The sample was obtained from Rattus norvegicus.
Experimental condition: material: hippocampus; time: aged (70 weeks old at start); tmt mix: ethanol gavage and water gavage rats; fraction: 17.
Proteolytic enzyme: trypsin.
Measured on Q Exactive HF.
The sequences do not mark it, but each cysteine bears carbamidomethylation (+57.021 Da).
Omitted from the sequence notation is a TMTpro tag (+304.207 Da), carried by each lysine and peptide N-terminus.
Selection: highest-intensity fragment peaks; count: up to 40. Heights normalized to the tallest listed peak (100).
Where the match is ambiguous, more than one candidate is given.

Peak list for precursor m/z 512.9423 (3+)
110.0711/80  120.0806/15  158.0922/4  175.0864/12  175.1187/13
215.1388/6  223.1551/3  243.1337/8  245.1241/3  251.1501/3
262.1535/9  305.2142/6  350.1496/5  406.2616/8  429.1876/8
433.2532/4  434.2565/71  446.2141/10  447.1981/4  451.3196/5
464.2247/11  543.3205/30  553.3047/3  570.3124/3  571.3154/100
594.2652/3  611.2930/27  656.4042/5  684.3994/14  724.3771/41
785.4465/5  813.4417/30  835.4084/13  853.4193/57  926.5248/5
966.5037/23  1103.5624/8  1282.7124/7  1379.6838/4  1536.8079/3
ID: EHLELFW[+15.9949]SR (90%)
Molecular formula: C65[13C]7H106N16[15N]2O19
Error: -0.4 ppm
Backbone bonds with an ion: 8 of 8
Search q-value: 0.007
Observed mass: 1535.805 Da
Order taken from the database: none
Ion assignments:
110.0711/80 [immonium H]  120.0806/15 [immonium F]  158.0922/4 [y(1)-NH3]  175.0864/12 [unknown]  175.1187/13 [y(1)]
215.1388/6 [internal-LE-CO]  223.1551/3 [internal-HL-CO]  243.1337/8 [internal-LE]  245.1241/3 [y(2)-NH3]  251.1501/3 [internal-HL]
262.1535/9 [y(2)]  305.2142/6 [cleaved tag]  350.1496/5 [internal-FW[+15.9949]]  406.2616/8 [a(1)]  429.1876/8 [unknown]
433.2532/4 [unknown]  434.2565/71 [b(1)]  446.2141/10 [y(3)-H2O]  447.1981/4 [y(3)-NH3]  451.3196/5 [unknown]
464.2247/11 [y(3)]  543.3205/30 [a(2)]  553.3047/3 [b(2)-H2O]  570.3124/3 [unknown]  571.3154/100 [b(2)]
594.2652/3 [y(4)-NH3]  611.2930/27 [y(4)]  656.4042/5 [a(3)]  684.3994/14 [b(3)]  724.3771/41 [y(5)]
785.4465/5 [a(4)]  813.4417/30 [b(4)]  835.4084/13 [y(6)-H2O]  853.4193/57 [y(6)]  926.5248/5 [b(5)]
966.5037/23 [y(7)]  1103.5624/8 [y(8)]  1282.7124/7 [unknown]  1379.6838/4 [unknown]  1536.8079/3 [precursor]